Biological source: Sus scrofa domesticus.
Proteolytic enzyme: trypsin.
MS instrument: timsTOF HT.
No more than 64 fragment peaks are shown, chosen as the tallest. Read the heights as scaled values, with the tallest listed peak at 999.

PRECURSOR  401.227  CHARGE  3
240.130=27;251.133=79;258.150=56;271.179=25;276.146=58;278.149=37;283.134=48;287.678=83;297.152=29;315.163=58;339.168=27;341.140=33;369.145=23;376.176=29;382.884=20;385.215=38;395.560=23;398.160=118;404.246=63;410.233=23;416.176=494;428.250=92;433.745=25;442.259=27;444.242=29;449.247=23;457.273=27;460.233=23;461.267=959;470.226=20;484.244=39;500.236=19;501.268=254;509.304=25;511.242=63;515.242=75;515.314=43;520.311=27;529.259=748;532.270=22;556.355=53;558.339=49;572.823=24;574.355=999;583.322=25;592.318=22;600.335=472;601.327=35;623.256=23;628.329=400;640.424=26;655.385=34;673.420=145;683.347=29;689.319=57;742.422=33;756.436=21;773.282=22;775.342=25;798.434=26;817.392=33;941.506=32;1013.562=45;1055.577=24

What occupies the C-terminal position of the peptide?
K, that is, lysine.

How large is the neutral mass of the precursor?
The value is 1200.659 Da, the product of (m/z − 1.00728) and 3.

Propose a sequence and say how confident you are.
GDKDIVIGKEK (confident)

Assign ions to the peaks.
* 258.150 = y2-H2O
* 283.134 = b3-H2O
* 287.678 = y5++
* 297.152 = internal GKE-H2O
* 315.163 = internal GKE
* 395.560 = precursor-NH3+++
* 398.160 = b4-H2O
* 404.246 = y3
* 416.176 = b4
* 428.250 = internal IGKE
* 442.259 = y8-H2O++
* 444.242 = y4-NH3
* 461.267 = y4
* 511.242 = b5-H2O
* 515.314 = y9++
* 529.259 = b5
* 556.355 = y5-H2O
* 572.823 = y10++
* 574.355 = y5
* 600.335 = a6
* 628.329 = b6
* 673.420 = y6
* 798.434 = b8
* 1055.577 = b10